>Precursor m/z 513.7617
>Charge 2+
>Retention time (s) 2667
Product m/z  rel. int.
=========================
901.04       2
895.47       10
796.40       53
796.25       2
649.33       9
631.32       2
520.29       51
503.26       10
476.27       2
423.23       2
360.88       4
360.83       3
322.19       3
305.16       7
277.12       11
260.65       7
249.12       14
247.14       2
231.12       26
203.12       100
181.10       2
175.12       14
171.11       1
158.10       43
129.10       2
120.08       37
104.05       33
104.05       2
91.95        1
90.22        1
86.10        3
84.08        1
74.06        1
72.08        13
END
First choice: MVFEPTFR
Confidence: firm, 99%
Runners-up: none found
Calculated monoisotopic mass: 1025.5004 Da | Precursor mass error: +8.2 ppm | Explained intensity: 85% | Backbone bonds with an ion: 7 of 7 | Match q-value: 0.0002 | Measured neutral mass: 1025.509 Da | Residues whose order the peaks leave open: none
Labelled peaks:
- 72.08: Imm-V
- 74.06: Imm-T
- 104.05: Imm-M
- 120.08: Imm-F
- 175.12: y1
- 203.12: a2
- 231.12: b2
- 247.14: VF internal
- 249.12: TF internal
- 260.65: y4^2
- 277.12: FE internal
- 305.16: y2-NH3
- 322.19: y2
- 423.23: y3
- 503.26: y4-NH3
- 520.29: y4
- 631.32: y5-H2O
- 649.33: y5
- 796.40: y6
- 895.47: y7

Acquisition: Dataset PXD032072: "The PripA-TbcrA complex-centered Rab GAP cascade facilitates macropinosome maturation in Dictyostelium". Sample organism: Dictyostelium discoideum. The study identifies the PripA-TbcrA complex acting as a Rab GAP cascade during macropinosome maturation in Dictyostelium. Proteins bound to PripA-GFP were pulled down with anti-GFP beads, separated by SDS-PAGE, and each lane was cut into three slices for LC-MS/MS. The protease used was trypsin. Recorded with HCD fragmentation (instrument: Q Exactive).